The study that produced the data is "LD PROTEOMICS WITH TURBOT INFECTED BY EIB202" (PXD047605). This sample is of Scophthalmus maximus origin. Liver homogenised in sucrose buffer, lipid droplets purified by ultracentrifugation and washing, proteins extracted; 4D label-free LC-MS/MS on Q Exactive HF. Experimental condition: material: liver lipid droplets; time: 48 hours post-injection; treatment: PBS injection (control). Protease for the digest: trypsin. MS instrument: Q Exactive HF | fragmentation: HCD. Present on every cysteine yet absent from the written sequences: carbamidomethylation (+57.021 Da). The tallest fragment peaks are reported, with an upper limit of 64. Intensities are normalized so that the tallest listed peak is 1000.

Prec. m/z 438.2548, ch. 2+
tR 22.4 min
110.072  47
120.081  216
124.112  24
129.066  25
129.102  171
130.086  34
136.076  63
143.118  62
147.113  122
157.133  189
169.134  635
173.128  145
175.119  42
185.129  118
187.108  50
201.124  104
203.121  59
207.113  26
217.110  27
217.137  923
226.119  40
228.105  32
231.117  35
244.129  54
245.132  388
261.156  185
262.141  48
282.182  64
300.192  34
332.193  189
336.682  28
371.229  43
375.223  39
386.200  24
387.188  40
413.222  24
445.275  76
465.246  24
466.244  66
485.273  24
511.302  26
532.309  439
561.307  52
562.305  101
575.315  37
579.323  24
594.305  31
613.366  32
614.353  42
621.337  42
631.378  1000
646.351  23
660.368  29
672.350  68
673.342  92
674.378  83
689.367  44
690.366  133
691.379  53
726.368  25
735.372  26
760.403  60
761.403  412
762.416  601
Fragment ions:
631.38 → y6
217.14 → a2
762.42 → y7
532.31 → y5
245.13 → b2
157.13 → int(LA-CO)
332.19 → y3
261.16 → y2
129.10 → y1-H2O
173.13 → int(SL-CO)
147.11 → y1
185.13 → int(LA)
201.12 → int(SL)
445.28 → y4
282.18 → int(VSL-H2O)
203.12 → int(MV-CO)
244.13 → y2-NH3
187.11 → int(VS)
371.23 → int(VSLA)
614.35 → y6-NH3
231.12 → int(MV)
300.19 → int(VSL)
130.09 → y1-NH3
613.37 → y6-H2O
413.22 → b4-H2O
Top hit: IMVSLANK
Probability correct: 99%
PTMs: none
Molecular formula: C38H70N10O11S
Monoisotopic mass: 874.4946 Da
Precursor mass error: +0.5 ppm
Matched intensity: 64%
Cleavages seen: 7 of 7
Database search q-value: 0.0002
Measured neutral mass: 874.495 Da
Order not shown by the fragments: none